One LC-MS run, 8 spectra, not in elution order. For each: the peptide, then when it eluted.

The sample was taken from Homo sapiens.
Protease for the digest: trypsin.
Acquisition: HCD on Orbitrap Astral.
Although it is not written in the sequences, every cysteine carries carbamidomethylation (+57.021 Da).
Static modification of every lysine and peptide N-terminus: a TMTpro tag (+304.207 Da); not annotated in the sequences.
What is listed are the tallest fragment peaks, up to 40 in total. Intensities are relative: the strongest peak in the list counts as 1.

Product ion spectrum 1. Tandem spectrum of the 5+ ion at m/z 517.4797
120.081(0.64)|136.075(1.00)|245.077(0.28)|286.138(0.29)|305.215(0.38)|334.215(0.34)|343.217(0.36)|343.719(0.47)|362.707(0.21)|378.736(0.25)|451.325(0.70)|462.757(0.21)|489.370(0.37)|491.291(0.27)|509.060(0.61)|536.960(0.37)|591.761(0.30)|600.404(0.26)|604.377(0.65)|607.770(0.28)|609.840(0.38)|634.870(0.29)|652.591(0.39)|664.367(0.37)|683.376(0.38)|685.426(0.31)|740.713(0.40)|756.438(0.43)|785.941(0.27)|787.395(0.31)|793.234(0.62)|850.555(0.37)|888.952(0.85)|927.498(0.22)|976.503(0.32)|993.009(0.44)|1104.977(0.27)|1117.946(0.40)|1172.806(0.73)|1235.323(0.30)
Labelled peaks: y_3 +PHK at 685.426, y_3^2 at 343.217, y_4^2 +A at 378.736, y_8^2 at 609.840, y_9^2 +F at 683.376, b_1 +W at 491.291, b_2 +I at 604.377, b_5 +QDE at 976.503, immonium F at 120.081, immonium Y at 136.075, whole tag at 305.215
Sequence: WIQDEIEFGYIEAPHK
Probability: 0.99
Alternatives: -
Retention time: 12.8 min

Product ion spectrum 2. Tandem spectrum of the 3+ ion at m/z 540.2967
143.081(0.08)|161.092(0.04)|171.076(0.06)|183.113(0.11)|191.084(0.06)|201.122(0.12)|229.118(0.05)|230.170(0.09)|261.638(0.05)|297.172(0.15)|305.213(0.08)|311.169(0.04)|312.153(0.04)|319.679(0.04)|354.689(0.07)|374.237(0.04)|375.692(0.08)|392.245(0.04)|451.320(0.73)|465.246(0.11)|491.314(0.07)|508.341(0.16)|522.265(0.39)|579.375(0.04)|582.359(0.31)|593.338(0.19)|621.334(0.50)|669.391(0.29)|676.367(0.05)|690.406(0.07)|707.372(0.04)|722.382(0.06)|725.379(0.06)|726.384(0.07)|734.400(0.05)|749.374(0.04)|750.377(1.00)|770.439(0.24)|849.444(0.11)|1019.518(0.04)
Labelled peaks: y_1 +K at 451.320, y_2 +M at 582.359, y_3 +S at 669.391, y_4 +T at 770.439, b_1 +C at 465.246, b_2 +G at 522.265, b_3 +V at 621.334, b_4 +E at 750.377, b_5 +V at 849.444, b_7-H2O at 1019.518, a_3 at 593.338, a_4 at 722.382, internal-VT-H2O at 183.113, internal-VT at 201.122, internal-VE at 229.118, whole tag at 305.213
Sequence: CGVEVTSMK
Probability: 0.99
Alternatives: -
Retention time: 4.5 min

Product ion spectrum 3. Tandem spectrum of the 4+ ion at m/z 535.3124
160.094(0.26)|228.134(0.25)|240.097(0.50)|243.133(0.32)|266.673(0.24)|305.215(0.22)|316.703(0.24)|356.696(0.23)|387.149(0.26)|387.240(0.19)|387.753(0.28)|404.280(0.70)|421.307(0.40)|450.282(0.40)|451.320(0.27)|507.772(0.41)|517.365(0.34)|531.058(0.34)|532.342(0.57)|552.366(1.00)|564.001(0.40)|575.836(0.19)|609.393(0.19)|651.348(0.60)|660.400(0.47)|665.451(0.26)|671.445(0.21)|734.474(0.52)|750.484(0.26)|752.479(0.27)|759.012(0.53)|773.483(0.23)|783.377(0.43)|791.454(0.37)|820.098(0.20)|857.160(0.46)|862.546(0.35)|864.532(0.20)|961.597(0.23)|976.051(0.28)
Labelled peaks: y_1 +K at 451.320, y_2 +T at 552.366, y_3 +L at 665.451, y_4 +S at 752.479, b_1 +V at 404.280, b_2 +Q at 532.342, b_3 +Q at 660.400, b_4 +L at 773.483, y_4-H2O at 734.474, y_6-H2O at 961.597, parent-NH3^4 at 531.058, internal-EEQ at 387.149, whole tag at 305.215
Sequence: VQQLEEQVQSLTK
Probability: 0.99
Alternatives: -
Retention time: 11.4 min

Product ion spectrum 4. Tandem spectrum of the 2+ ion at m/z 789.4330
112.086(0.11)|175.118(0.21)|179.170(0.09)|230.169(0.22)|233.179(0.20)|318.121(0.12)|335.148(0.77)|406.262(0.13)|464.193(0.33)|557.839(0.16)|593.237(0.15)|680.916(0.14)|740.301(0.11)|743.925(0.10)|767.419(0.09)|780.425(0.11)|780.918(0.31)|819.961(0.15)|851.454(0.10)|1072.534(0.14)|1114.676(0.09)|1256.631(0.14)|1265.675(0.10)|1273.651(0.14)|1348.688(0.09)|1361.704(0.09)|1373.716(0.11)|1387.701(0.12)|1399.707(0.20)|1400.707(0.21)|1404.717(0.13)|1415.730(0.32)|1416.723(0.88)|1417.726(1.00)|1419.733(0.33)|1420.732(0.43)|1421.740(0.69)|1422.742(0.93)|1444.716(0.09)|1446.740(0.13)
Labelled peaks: y_1 +R at 175.118, y_2 +C at 335.148, y_3 +E at 464.193, y_4 +E at 593.237, y_5 +F at 740.301, b_1 +T at 406.262, b_4 +KFE at 1114.676, b_4^2 at 557.839, y_2-NH3 at 318.121, parent-H2O^2 at 780.425, parent-NH3^2 at 780.918, immonium R-NH3 at 112.086
Sequence: TKFEECR
Probability: 0.99
Alternatives: -
Retention time: 1.8 min

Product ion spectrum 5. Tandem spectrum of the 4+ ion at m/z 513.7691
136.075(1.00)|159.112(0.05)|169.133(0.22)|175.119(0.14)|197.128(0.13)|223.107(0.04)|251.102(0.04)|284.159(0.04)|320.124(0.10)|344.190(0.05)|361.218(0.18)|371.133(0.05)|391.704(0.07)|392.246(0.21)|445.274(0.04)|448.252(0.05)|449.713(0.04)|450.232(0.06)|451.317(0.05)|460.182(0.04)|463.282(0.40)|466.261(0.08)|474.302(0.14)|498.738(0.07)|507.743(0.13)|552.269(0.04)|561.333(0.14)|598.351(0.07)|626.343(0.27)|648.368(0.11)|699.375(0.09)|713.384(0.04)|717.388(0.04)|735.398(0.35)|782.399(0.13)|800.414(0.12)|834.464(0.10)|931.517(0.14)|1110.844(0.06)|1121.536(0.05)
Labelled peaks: y_1 +R at 175.119, y_3 +SV at 361.218, y_4 +L at 474.302, y_5 +S at 561.333, y_6 +S at 648.368, y_7 +S at 735.398, y_8 +V at 834.464, y_9 +P at 931.517, y_9^2 at 466.261, b_1 +S at 392.246, b_2 +A at 463.282, b_3 +Y at 626.343, b_4 +S at 713.384, b_5 +S at 800.414, b_8 +YSA at 1121.536, y_3-NH3 at 344.190, y_7-H2O at 717.388, b_2-H2O at 445.274, b_5-H2O at 782.399, a_3 at 598.351, internal-PV-CO at 169.133, internal-PV at 197.128, internal-YS-CO at 223.107, internal-YS at 251.102, internal-PVS at 284.159, immonium Y at 136.075
Sequence: SAYSSYSAPVSSSLSVR
Probability: 0.99
Alternatives: -
Retention time: 5.8 min

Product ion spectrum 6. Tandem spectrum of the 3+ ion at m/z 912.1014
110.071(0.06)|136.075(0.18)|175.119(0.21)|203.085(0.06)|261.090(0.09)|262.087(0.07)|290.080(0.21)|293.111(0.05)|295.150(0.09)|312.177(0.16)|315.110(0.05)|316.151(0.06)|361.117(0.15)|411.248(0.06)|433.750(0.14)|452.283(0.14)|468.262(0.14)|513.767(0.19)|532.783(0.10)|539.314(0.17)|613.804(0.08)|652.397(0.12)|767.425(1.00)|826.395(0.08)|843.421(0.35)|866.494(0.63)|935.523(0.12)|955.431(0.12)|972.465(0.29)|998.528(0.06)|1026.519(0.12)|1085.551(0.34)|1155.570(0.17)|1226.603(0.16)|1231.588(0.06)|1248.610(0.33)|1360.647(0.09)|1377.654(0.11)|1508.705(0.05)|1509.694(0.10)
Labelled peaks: y_1 +R at 175.119, y_2 +H at 312.177, y_3 +V at 411.248, y_7 at 843.421, y_8 +E at 972.465, y_9 +L at 1085.551, y_10 +Y at 1248.610, y_11 +E at 1377.654, y_12 +M at 1508.705, b_1 +F at 452.283, b_2 +S at 539.314, b_3 +L at 652.397, b_4 +D at 767.425, b_5 +V at 866.494, b_6 +C at 1026.519, b_7 +E at 1155.570, b_8 +A at 1226.603, y_2-NH3 at 295.150, y_7-NH3 at 826.395, y_8-NH3 at 955.431, y_10-NH3 at 1231.588, a_6 at 998.528, internal-AM at 203.085, internal-ME at 261.090, internal-CE-CO at 262.087, internal-CE at 290.080, internal-EY at 293.111, internal-SLD at 316.151, internal-CEA at 361.117, immonium H at 110.071, immonium Y at 136.075
Sequence: FSLDVCEAMEYLEGNNFVHR
Probability: 0.99
Alternatives: -
Retention time: 14.9 min

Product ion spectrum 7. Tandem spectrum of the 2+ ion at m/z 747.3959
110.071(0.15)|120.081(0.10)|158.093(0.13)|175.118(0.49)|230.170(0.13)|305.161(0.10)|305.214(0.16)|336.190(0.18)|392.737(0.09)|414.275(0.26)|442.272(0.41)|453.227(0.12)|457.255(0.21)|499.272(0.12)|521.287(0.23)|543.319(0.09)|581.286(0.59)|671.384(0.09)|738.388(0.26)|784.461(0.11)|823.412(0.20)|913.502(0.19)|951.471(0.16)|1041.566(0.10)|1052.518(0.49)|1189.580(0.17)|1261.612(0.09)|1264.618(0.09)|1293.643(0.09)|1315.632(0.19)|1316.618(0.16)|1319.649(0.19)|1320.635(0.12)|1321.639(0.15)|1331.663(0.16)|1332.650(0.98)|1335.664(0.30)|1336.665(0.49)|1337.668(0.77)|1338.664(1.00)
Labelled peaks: y_1 +R at 175.118, y_3 +MF at 453.227, y_4 +Q at 581.286, y_6 +LE at 823.412, y_7 +Q at 951.471, y_8 +T at 1052.518, b_1 +H at 442.272, b_2 +T at 543.319, b_3 +Q at 671.384, b_4 +L at 784.461, b_4^2 at 392.737, b_5 +E at 913.502, b_5^2 at 457.255, b_6 +Q at 1041.566, b_6^2 at 521.287, y_1-NH3 at 158.093, y_2-NH3 at 305.161, a_1 at 414.275, parent-H2O^2 at 738.388, immonium H at 110.071, immonium F at 120.081, whole tag at 305.214
Sequence: HTQLEQMFR
Probability: 0.99
Alternatives: -
Retention time: 3.5 min

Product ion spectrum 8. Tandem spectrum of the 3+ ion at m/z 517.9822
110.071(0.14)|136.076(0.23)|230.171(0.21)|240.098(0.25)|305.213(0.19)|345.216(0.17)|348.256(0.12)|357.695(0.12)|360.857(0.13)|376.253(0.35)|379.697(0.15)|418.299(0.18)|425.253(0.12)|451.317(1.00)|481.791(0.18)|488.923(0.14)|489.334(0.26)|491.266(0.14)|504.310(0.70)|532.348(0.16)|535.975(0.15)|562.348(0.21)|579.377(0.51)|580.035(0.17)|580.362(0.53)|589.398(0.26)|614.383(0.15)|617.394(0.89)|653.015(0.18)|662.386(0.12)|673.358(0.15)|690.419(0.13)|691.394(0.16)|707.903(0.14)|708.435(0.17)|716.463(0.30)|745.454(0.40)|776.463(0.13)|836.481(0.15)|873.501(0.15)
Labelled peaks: y_1 +K at 451.317, y_2 +Q at 579.377, y_4 +EQ at 836.481, b_1 +A at 376.253, b_2 +Q at 504.310, b_3 +L at 617.394, b_4 +V at 716.463, y_2-NH3 at 562.348, y_3-NH3 at 690.419, a_1 at 348.256, a_3 at 589.398, whole tag at 305.213
Sequence: AQLVEQQK
Probability: 0.99
Alternatives: -
Retention time: 3.3 min